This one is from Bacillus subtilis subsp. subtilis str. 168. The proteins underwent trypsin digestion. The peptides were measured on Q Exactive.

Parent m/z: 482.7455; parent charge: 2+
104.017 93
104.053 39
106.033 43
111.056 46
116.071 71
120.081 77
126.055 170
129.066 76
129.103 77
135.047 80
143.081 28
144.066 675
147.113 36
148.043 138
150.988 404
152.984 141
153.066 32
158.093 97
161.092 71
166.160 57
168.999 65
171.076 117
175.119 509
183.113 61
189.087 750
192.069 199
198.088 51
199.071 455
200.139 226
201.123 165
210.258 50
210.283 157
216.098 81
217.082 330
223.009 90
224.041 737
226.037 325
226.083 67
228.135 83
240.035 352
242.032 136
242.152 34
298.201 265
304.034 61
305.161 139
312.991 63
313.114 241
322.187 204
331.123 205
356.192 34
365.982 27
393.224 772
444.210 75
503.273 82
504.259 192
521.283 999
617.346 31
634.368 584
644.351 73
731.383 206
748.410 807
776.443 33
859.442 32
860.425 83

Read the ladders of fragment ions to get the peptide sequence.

A precursor at m/z 482.7455 with charge 2+ means a neutral mass of 963.476 Da.

Here is the y series, read from the C-terminus and starting from water plus a proton (19.018):
y1 175.119: +156.101 = R
y2 322.187: +147.068 = F
y3 393.224: +71.037 = A
y4 521.283: +128.059 = Q
y5 634.368: +113.085 = L/I
y6 748.410: +114.042 = N
Going from the last y ion to the whole peptide (MH+): 216.07 = a gap that may be C + L/I, or D + T, or E + S (this step gives no order)

b ions in order from the N-terminus, measured from a proton (1.007):
b2 217.082: +216.075 = a gap that may be C + L/I, or D + T, or E + S (this step gives no order)
b3 331.123: +114.041 = N
b4 444.210: +113.087 = L/I

Together the steps give <gap 216.075>NLQAFR, with each open stretch written as its mass. Mass does not tell L from I, so L stands for either.

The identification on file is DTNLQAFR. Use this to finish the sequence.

Gap 216.075 -> DT (216.075)
Whole peptide: calculated 963.477 Da, measured 963.476.

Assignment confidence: confident, 99%
Annotation: 521.283 is y(4) | 748.410 is y(6) | 393.224 is y(3) | 189.087 is a(2) | 634.368 is y(5) | 175.119 is y(1) | 199.071 is b(2)-H2O | 217.082 is b(2) | 313.114 is b(3)-H2O | 200.139 is internal-NL-CO | 731.383 is y(6)-NH3 | 331.123 is b(3) | 322.187 is y(2) | 504.259 is y(4)-NH3 | 305.161 is y(2)-NH3 | 158.093 is y(1)-NH3 | 228.135 is internal-NL | 503.273 is y(4)-H2O | 216.098 is internal-TN | 120.081 is imm. F | 444.210 is b(4) | 198.088 is internal-TN-H2O | 356.192 is internal-NLQ | 242.152 is internal-LQ | 617.346 is y(5)-NH3